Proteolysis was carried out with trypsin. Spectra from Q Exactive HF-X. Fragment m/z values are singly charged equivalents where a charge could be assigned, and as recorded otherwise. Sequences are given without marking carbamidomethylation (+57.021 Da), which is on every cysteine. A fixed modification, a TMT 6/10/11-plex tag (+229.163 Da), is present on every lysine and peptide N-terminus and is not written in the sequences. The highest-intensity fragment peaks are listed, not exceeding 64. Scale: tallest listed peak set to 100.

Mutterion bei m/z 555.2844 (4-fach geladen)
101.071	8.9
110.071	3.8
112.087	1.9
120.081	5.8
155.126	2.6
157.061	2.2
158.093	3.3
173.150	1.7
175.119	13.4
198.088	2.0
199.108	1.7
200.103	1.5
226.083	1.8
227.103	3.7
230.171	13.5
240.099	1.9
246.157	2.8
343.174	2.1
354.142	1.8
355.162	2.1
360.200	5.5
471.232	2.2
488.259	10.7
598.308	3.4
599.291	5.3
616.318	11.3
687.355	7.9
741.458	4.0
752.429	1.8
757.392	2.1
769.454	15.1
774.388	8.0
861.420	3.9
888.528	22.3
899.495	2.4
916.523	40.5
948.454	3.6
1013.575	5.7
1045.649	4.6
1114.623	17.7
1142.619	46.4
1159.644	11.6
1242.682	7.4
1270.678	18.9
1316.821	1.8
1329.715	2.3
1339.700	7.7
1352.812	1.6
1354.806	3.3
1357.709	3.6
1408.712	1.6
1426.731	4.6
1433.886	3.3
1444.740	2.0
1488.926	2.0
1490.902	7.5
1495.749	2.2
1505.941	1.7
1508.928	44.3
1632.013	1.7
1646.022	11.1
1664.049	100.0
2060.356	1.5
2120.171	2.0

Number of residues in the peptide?
Peptide length = 18 residues.

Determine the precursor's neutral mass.
It is 2217.108 Da, since (m/z − 1.00728) × 4 gives that value.

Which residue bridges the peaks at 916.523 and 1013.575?
The distance between the peaks is 97.052, which fits the residue mass of proline (P), 97.053.

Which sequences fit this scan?
ARPSQFPEQSSSAQQNAR
Match confidence: confident

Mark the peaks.
101.071 = imm(Q), 112.087 = imm(R-NH3), 120.081 = imm(F), 158.093 = y1-NH3, 175.119 = y1, 199.108 = int PE-CO, 200.103 = int AQ, 227.103 = int PE, 230.171 = tag ion, 246.157 = y2, 343.174 = y3-NH3, 355.162 = int PEQ, 360.200 = y3, 471.232 = y4-NH3, 488.259 = y4, 599.291 = y5-NH3, 616.318 = y5, 687.355 = y6, 741.458 = a5, 752.429 = b5-NH3, 757.392 = b12-H2O++, 769.454 = b5, 774.388 = y7, 861.420 = y8, 888.528 = a6, 899.495 = b6-NH3, 916.523 = b6, 948.454 = y9, 1013.575 = b7, 1114.623 = a8, 1142.619 = b8, 1242.682 = a9, 1270.678 = b9, 1329.715 = a10, 1339.700 = b10-H2O, 1357.709 = b10, 1426.731 = b11-H2O, 1444.740 = b11

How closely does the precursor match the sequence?
The theoretical value, m/z 555.2845, yields a relative error of -0.2 ppm.